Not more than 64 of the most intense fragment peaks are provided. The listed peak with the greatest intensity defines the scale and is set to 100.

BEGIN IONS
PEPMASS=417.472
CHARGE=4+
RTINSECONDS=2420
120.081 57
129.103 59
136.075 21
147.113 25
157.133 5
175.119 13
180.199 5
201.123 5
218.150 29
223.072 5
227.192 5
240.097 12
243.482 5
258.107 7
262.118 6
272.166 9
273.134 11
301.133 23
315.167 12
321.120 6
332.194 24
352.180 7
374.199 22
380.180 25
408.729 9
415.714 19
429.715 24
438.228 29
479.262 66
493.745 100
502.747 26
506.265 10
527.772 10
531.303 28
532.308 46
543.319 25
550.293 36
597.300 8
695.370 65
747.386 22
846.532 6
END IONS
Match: EQPHREVQLAFNAK, 0.98
PTMs: none | Molecular formula: C73H115N23O22 | Cleavages seen: 7 of 13 | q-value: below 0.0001 | Species: Caenorhabditis elegans | Precursor neutral mass: 1665.859 Da
Matched peaks: Imm-F at 120.08 | y1-H2O at 129.10 | y1 at 147.11 | y2-NH3 at 201.12 | y2 at 218.15 | b2-H2O at 240.10 | b2 at 258.11 | FN internal at 262.12 | y3-NH3 at 315.17 | y3 at 332.19 | b6-H2O++ at 380.18 | b7-H2O++ at 429.72 | y4 at 479.26 | b8-H2O++ at 493.75 | b8++ at 502.75 | y5 at 550.29 | PHREVQ internal at 747.39

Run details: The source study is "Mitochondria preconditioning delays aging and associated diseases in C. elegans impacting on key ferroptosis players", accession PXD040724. Biological source: Caenorhabditis elegans. The digest was prepared with trypsin. Spectra from Q Exactive.